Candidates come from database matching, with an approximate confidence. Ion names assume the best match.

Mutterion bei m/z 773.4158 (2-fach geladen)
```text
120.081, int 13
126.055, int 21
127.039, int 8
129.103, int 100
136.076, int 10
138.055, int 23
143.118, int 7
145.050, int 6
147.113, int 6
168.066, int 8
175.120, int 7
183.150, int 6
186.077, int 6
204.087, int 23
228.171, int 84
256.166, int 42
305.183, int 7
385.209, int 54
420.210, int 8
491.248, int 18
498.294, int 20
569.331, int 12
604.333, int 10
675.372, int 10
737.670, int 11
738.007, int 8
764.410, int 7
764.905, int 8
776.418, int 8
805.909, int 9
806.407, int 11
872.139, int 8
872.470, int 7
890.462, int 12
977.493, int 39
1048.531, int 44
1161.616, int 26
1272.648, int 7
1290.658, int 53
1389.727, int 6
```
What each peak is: a1 (129.103); y1 (147.113); a2 (228.171); b2 (256.166); y3 (305.183); b3 (385.209); y4 (420.210); y5 (491.248); b4 (498.294); b5 (569.331); y6 (604.333); y7 (675.372); prec-H2O++ (764.410); prec-NH3++ (764.905); y8 (776.418); y9 (890.462); y10 (977.493); y11 (1048.531); y12 (1161.616); y13-H2O (1272.648); y13 (1290.658); y14 (1389.727)
Putative peptide: [Carbamidomethyl]-VVELASNTAIADSAK
Posterior probability: 80%

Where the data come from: The sample originates from Bombyx mori. Sample details: extract: HILIC glycopeptide enrichment, trypsin in-solution digest. The peptides come from proteins digested with trypsin. These are HCD spectra acquired on Q Exactive HF.